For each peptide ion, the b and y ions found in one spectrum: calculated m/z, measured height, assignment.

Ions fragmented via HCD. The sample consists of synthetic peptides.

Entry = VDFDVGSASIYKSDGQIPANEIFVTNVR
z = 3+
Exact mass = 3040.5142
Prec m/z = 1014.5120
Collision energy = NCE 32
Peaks
1259.674 <999> "y11"
735.415 <331> "y6"
477.198 <268> "b4"
630.341 <213> "y11^2+"
215.103 <181> "b2"
848.499 <175> "y7"
489.274 <143> "y8^2+"
489.278 <143> "y4"
1091.584 <133> "y9"
588.346 <112> "y5"
1162.621 <86> "y10"
977.541 <84> "y8"
175.119 <80> "y1"
1233.635 <72> "y23^2+"
362.171 <65> "b3"
576.266 <56> "b5"
1372.758 <45> "y12"
388.230 <42> "y3"
791.357 <41> "b8"
1759.897 <37> "y16"
633.288 <35> "b6"
1557.838 <35> "y14"
944.500 <29> "y17^2+"
1669.770 <27> "b16"
1154.536 <27> "b11"
274.187 <26> "y2"
1026.031 <25> "y18^2+"
1126.089 <24> "y20^2+"
835.389 <23> "b16^2+"
720.320 <22> "b7"
878.389 <16> "b9"
$$$$

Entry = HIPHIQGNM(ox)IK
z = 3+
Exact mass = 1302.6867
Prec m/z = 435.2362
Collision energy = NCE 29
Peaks
485.262 <999> "b4"
251.150 <967> "b2"
449.238 <777> "b8^2+"
243.135 <638> "b4^2+"
527.279 <488> "y9^2+"
578.297 <465> "y5"
706.355 <364> "y6"
147.113 <300> "y1"
478.753 <275> "y8^2+"
522.756 <267> "b9^2+"
363.706 <216> "b6^2+"
819.439 <177> "y7"
348.203 <145> "b3"
579.298 <132> "b10^2+"
299.677 <118> "b5^2+"
583.821 <114> "y10^2+"
598.346 <99> "b5"
260.197 <88> "y2"
410.223 <86> "y7^2+"
392.217 <67> "b7^2+"
521.275 <40> "y4"
353.681 <36> "y6^2+"
407.232 <34> "y3"
726.405 <23> "b6"
956.498 <23> "y8"
897.469 <22> "b8"
1044.504 <14> "b9"
783.426 <6> "b7"
$$$$

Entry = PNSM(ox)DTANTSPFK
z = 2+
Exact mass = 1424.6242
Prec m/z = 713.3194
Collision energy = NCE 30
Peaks
391.234 <999> "y3"
212.103 <879> "b2"
1214.536 <375> "y11"
980.468 <360> "y9"
478.266 <326> "y4"
865.441 <318> "y8"
299.135 <267> "b3"
147.113 <266> "y1"
764.394 <258> "y7"
693.357 <220> "y6"
1328.579 <169> "y12"
561.197 <165> "b5"
294.181 <156> "y2"
579.314 <152> "y5"
1127.504 <104> "y10"
446.170 <78> "b4"
733.282 <62> "b7"
664.793 <59> "y12^2+"
607.772 <48> "y11^2+"
662.245 <43> "b6"
1035.405 <38> "b10"
564.255 <23> "y10^2+"
$$$$

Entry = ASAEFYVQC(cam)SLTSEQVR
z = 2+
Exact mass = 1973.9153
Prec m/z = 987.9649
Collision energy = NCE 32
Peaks
1207.574 <999> "y10"
1306.642 <847> "y11"
1079.515 <755> "y9"
1469.705 <511> "y12"
919.484 <400> "y8"
719.368 <364> "y6"
618.321 <263> "y5"
175.119 <210> "y1"
359.156 <198> "b4"
402.246 <160> "y3"
1616.774 <158> "y13"
832.452 <155> "y7"
669.288 <121> "b6"
506.225 <117> "b5"
531.289 <97> "y4"
604.290 <81> "y10^2+"
274.187 <65> "y2"
768.356 <62> "b7"
230.114 <58> "b3"
159.076 <40> "b2"
$$$$

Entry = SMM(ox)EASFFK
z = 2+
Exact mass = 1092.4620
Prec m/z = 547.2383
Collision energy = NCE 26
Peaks
875.397 <999> "y7"
438.202 <529> "y7^2+"
728.361 <460> "y6"
503.722 <302> "y8^2+"
219.080 <301> "b2"
599.319 <243> "y5"
528.282 <167> "y4"
294.181 <119> "y2"
147.113 <106> "y1"
366.115 <94> "b3"
441.250 <72> "y3"
495.158 <40> "b4"
566.195 <31> "b5"
653.227 <13> "b6"
1006.437 <10> "y8"
800.295 <7> "b7"
947.364 <6> "b8"
$$$$

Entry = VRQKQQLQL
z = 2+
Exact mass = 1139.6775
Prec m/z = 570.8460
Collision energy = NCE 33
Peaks
881.532 <999> "b7"
768.448 <742> "b6"
441.269 <730> "b7^2+"
505.299 <656> "b8^2+"
640.389 <501> "b5"
512.330 <427> "b4"
384.727 <412> "b6^2+"
260.160 <405> "y2"
384.235 <233> "b3"
256.177 <221> "b2"
320.698 <193> "b5^2+"
373.245 <81> "y3"
132.102 <52> "y1"
1009.590 <50> "b8"
885.515 <43> "y7"
521.312 <40> "y8^2+"
501.303 <32> "y4"
757.457 <28> "y6"
629.362 <20> "y5"
$$$$